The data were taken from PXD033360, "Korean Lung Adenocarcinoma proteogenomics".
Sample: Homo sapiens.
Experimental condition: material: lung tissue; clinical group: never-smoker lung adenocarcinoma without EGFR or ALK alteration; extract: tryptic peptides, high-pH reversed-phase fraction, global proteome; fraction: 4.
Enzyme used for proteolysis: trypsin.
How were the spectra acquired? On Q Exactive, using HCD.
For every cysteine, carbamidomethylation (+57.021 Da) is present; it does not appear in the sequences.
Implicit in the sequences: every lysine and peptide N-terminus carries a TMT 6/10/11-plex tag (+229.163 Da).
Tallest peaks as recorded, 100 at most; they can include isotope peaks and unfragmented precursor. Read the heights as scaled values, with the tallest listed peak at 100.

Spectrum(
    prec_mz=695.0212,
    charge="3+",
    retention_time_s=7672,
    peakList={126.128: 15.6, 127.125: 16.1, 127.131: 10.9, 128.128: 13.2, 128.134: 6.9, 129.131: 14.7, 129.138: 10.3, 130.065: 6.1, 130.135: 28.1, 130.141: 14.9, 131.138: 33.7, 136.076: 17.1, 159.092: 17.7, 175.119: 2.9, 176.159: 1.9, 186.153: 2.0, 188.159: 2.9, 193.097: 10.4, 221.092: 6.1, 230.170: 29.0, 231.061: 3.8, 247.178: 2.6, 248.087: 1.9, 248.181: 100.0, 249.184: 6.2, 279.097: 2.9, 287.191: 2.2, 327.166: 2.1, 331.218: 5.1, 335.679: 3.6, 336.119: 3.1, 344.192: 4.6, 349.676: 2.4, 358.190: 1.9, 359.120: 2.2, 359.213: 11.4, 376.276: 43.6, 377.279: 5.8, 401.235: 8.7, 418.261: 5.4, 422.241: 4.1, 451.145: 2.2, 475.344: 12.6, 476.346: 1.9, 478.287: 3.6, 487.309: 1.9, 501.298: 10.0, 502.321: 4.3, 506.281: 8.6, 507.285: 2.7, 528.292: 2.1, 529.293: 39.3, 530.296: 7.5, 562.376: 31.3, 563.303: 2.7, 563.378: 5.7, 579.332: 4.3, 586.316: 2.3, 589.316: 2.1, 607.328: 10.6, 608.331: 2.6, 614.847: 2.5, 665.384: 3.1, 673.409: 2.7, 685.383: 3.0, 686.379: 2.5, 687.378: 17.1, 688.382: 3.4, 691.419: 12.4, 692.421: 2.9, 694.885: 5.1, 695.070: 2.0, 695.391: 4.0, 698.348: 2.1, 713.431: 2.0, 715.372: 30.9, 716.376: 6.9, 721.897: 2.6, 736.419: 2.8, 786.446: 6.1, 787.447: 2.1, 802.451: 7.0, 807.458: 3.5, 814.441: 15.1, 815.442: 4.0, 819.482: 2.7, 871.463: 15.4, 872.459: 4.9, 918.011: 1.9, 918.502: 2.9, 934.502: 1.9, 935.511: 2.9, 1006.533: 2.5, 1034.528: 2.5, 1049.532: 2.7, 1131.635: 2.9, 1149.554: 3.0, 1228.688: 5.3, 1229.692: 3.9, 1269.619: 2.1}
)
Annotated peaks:
126.13 reporter
127.13 reporter
127.13 reporter
128.13 reporter
128.13 reporter
129.13 reporter
129.14 reporter
130.14 reporter
130.14 reporter
131.14 reporter
136.08 Imm-Y
159.09 Imm-W
193.10 int GY-CO
221.09 int GY
230.17 cleaved tag
231.06 int DD
279.10 int YD
287.19 b1
336.12 int GYD
359.12 int DDQ
376.28 y1
377.28 y1 13C
401.24 b2
451.15 int GYDD
475.34 y2
476.35 y2 13C
501.30 a3
529.29 b3
530.30 b3 13C
562.38 y3
563.38 y3 13C
673.41 y4-H2O
687.38 a4
688.38 a4 13C
691.42 y4
692.42 y4 13C
698.35 b4-NH3
715.37 b4
716.38 b4 13C
786.45 a5
787.45 a5 13C
802.45 y5-NH3
814.44 b5
815.44 b5 13C
819.48 y5
871.46 b6
872.46 b6 13C
934.50 y6
1006.53 a7
1034.53 b7
1049.53 y7
1149.55 b8
1269.62 y9
Candidate: GNQWVGYDDQESVK, almost certain
Chemical formula: C86[13C]8H141N21[15N]2O30
Calculated mass: 2082.0424 Da
Cleavages seen: 13 of 13
Neutral mass: 2082.042 Da